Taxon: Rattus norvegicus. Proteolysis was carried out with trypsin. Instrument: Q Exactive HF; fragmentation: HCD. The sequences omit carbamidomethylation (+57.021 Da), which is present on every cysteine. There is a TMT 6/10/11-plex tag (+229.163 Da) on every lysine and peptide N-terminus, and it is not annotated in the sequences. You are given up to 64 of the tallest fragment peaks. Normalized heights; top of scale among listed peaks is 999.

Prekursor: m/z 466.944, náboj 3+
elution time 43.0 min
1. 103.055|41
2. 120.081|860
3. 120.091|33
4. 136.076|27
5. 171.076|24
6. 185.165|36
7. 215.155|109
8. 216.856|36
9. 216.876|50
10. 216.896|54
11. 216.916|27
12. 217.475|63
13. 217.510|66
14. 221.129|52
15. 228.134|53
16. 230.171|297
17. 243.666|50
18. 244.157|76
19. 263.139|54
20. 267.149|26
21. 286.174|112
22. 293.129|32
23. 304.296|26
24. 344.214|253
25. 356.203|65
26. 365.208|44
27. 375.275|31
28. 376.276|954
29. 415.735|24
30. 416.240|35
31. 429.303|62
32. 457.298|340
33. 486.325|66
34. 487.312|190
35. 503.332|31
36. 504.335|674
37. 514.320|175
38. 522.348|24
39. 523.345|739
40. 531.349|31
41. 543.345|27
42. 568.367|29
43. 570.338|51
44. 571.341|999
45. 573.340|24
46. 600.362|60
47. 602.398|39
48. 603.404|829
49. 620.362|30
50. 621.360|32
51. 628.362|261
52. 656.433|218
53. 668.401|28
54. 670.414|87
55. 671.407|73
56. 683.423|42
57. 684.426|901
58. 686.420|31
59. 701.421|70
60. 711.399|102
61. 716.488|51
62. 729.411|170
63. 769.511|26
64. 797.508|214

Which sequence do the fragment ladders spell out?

The precursor is at m/z 466.944, its charge is 3+, and its neutral mass is 1397.810 Da.

y series | from C-terminus | start H2O + H+ (19.018):
y1 376.276: +357.258 = K(+229.16)
y2 523.345: +147.069 = F
y3 670.414: +147.069 = F
Subtract the last y ion from the whole peptide (MH+): 728.40 = a gap (residues unknown)

Starting from a proton (1.007), the b series reads from the N-terminus:
b1 344.214: +343.207 = N with the terminal +229.16
b2 457.298: +113.084 = L/I
b3 514.320: +57.022 = G
b4 628.362: +114.042 = N
b5 729.411: +101.049 = T
Going from the last b ion to the whole peptide (MH+ minus water): 651.40 = a gap (residues unknown)

We match the spectrum to NIGNTFFK, calculated mass 1397.807 Da. These steps cannot tell L from I.

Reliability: 99%
Interpreted peaks: 376.276 [y_1] | 523.345 [y_2] | 670.414 [y_3] | 344.214 [b_1] | 457.298 [b_2] | 514.320 [b_3] | 628.362 [b_4] | 729.411 [b_5] | 711.399 [b_5-18] | 429.303 [a_2] | 486.325 [a_3] | 120.081 [immonium F] | 230.171 [intact tag]